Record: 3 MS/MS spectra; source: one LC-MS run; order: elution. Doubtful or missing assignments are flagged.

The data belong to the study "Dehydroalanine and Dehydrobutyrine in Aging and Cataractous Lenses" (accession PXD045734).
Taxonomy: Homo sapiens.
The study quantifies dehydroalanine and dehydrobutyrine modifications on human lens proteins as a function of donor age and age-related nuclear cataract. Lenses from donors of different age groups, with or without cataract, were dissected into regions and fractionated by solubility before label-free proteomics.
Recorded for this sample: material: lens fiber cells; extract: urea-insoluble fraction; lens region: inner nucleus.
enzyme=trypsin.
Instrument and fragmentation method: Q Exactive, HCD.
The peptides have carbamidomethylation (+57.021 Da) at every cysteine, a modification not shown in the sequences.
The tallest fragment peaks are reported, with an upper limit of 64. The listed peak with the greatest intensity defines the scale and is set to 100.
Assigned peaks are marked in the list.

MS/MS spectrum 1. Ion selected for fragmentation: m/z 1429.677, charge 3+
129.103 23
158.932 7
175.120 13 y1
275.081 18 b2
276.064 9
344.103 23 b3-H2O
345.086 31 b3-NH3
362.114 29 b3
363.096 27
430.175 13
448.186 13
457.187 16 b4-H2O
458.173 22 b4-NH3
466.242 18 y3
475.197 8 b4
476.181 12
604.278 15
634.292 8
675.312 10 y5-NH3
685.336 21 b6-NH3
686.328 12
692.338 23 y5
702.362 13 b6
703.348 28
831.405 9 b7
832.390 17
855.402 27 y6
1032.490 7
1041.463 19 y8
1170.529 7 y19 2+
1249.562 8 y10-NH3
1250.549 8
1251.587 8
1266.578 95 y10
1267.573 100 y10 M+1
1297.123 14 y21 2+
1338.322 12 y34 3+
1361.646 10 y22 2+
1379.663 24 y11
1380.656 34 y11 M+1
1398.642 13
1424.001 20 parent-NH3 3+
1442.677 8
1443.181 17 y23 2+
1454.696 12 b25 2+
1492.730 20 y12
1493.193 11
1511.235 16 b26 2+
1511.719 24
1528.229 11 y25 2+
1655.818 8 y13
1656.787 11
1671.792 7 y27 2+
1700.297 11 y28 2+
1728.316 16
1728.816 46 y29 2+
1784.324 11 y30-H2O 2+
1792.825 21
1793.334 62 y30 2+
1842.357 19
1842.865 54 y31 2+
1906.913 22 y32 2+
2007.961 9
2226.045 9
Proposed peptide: CNSIKVEGGTWAVYERPN(deam)FAGYMYILPQGEYPEYQR (confidence 0.70); alternatively CNSIKVEGGTWAVYERPNFAGYMYILPQ(deam)GEYPEYQR (confidence 0.05); alternatively another sequence or form (confidence 0.25)
Same sequence; the site is what is uncertain.

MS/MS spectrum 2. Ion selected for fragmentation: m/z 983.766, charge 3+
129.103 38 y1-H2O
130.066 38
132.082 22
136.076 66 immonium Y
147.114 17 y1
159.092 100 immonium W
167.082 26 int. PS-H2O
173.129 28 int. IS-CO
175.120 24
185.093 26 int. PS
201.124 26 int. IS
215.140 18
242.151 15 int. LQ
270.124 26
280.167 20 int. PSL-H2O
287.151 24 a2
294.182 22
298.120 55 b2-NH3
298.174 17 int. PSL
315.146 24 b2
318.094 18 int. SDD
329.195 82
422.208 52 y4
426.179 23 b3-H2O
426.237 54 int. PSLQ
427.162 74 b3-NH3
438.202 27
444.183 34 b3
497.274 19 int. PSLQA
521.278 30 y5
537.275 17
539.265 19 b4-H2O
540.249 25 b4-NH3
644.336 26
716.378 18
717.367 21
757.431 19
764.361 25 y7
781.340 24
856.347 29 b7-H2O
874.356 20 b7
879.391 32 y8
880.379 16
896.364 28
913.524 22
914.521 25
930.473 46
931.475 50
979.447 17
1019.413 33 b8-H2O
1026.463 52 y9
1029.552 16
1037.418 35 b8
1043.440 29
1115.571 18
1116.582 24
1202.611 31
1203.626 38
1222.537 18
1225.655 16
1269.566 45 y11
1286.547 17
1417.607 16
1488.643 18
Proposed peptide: QWEISDDYPSLQAM(ox)GWFN(deam)NEVGSMK (confidence 0.80); alternatively another sequence or form (confidence 0.20)

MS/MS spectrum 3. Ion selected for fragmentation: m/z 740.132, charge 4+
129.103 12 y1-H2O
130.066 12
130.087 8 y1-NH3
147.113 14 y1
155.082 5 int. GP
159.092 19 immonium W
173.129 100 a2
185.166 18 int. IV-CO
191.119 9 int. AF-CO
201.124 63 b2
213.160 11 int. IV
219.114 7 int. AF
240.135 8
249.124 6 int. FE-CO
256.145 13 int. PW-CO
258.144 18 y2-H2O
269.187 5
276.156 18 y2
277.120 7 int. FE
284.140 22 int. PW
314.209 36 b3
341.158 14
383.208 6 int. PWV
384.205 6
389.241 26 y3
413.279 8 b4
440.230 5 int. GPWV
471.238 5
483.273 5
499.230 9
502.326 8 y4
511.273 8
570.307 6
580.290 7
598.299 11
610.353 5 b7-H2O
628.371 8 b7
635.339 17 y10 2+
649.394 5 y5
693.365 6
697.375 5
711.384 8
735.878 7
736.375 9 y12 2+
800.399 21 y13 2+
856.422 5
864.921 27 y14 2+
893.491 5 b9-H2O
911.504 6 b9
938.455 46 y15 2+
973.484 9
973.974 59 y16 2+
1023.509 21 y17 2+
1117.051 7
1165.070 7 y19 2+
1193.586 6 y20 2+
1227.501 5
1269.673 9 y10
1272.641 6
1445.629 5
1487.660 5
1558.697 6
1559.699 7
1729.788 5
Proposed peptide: SIIVSAGPWVAFEQSN(deam)FRGEMFILEK selected as M+1 (confidence 0.75); alternatively SIIVSAGPWVAFEQ(deam)SNFRGEMFILEK selected as M+1 (confidence 0.15)
Taxon: Homo sapiens